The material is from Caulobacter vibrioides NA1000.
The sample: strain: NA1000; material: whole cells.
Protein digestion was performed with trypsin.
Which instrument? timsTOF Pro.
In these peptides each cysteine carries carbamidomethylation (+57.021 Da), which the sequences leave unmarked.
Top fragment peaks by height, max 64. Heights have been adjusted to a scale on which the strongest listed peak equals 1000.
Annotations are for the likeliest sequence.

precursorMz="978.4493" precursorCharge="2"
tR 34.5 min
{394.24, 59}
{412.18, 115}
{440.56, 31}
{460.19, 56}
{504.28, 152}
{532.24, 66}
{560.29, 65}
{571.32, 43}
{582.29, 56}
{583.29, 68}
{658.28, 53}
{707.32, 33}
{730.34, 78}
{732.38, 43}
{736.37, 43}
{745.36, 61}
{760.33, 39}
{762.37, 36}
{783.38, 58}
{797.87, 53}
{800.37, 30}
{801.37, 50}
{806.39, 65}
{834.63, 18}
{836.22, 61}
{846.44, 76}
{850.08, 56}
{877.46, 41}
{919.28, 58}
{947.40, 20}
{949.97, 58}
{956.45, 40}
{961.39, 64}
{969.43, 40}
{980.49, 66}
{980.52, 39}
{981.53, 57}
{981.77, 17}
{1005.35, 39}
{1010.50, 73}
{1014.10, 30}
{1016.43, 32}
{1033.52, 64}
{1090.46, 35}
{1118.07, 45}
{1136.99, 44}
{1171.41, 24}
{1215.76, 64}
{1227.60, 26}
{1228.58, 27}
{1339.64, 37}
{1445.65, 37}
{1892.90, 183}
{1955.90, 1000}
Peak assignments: 504.28 = y4; 732.38 = y6 +LD; 846.44 = y7 +N; 1445.65 = y12; 801.37 = y14^2 +GV; 412.18 = b5; 582.29 = b7 +VA; 800.37 = b9 +M(+15.99)A; 947.40 = b10 +M(+15.99); 736.37 = b9-CH4SO; 969.43 = p-H2O^2; 1955.90 = p
Assignment: APDAGVAM(+15.99)AM(+15.99)YNLDESIR (confidence 99%)
PTMs: oxidation on M8 and oxidation on M10
Molecular formula: C81H130N22O30S2
Theoretical neutral mass: 1954.8765 Da
Precursor mass error: +3.9 ppm
Intensity explained: 43%
Backbone bonds with an ion: 9 of 17
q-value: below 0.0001
Measured neutral mass: 1954.884 Da
Stretches of unproven order: A1-A4, M8-A9, L13-D14, E15-R18